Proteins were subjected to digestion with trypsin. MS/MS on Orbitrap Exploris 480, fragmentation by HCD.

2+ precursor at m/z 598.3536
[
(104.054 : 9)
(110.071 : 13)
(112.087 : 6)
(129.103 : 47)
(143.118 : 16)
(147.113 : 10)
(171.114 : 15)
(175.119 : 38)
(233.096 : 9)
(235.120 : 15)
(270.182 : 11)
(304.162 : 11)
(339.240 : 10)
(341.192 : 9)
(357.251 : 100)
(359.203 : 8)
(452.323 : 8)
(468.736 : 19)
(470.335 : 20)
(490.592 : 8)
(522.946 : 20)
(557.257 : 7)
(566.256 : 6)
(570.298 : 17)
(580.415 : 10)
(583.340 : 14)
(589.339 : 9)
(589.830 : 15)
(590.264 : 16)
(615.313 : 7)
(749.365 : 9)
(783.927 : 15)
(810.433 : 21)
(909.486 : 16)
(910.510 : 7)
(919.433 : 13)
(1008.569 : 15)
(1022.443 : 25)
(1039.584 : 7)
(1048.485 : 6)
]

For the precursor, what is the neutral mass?
Computed: 1194.693 Da. Method: (m/z − 1.00728) × 2.

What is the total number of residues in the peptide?
Length: 11 residues.

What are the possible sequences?
AVVVTRPNSPR
Match confidence: very strong, 98%

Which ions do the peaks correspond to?
R-17 immonium 112.09 | a2 143.12 | b2 171.11 | y1 175.12 | b3 270.18 | y3-18 341.19 | y3 359.20 | y5 570.30 | precursor-18^2 589.34 | precursor-17^2 589.83 | y7-17 810.43 | y8-17 909.49 | y9-17 1008.57

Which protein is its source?
tetrahydrofolate synthase (SAMN02745219_01502, A0A1M6FKJ0, Desulfofundulus thermosubterraneus), residues 390 to 400.